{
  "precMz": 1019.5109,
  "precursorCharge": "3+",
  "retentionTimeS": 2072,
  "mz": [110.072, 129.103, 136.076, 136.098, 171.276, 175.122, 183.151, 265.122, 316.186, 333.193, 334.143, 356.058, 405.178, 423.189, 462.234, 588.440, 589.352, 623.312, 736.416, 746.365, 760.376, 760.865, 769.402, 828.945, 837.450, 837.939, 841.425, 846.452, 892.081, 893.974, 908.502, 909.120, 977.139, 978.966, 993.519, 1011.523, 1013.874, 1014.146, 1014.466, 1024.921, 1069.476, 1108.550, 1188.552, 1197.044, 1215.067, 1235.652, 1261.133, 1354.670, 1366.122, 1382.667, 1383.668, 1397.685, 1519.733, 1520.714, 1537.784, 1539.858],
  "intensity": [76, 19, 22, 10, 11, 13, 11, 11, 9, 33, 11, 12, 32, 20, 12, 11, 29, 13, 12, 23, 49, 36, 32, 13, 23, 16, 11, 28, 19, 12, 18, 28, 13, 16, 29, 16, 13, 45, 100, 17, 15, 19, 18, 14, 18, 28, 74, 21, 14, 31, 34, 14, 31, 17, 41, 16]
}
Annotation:
333.19: y2
462.23: y3
1537.78: y13
769.40: y13^2
837.94: y14^2
1261.13: y22^2
265.12: b2
423.19: b4
1069.48: b10
1382.67: b13
1519.73: b14
760.38: b14^2
129.10: y1-H2O
828.95: y14-H2O^2
334.14: b3-H2O
405.18: b4-H2O
1354.67: a13
110.07: Imm-H
136.08: Imm-Y
1383.67: b13 iso1
Peptide: YTSALPNQGDLSLHPIGTGPFMFKEWK + a sodium ion in place of a proton (+21.982 Da) (site open)
Probability: 40%
Not ruled out: another sequence or form (60%)

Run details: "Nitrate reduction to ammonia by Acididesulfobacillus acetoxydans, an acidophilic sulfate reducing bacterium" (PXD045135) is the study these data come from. Organism: Acididesulfobacillus acetoxydans. Sample conditions: strain: DSM 29876; material: cells; medium: anoxic basal medium with glycerol and yeast extract; time: mid-exponential phase; treatment: nitrate as electron acceptor (20 mM nitrate). The protease used was trypsin. Instrument used: Orbitrap Exploris 480. Fragmentation used: HCD.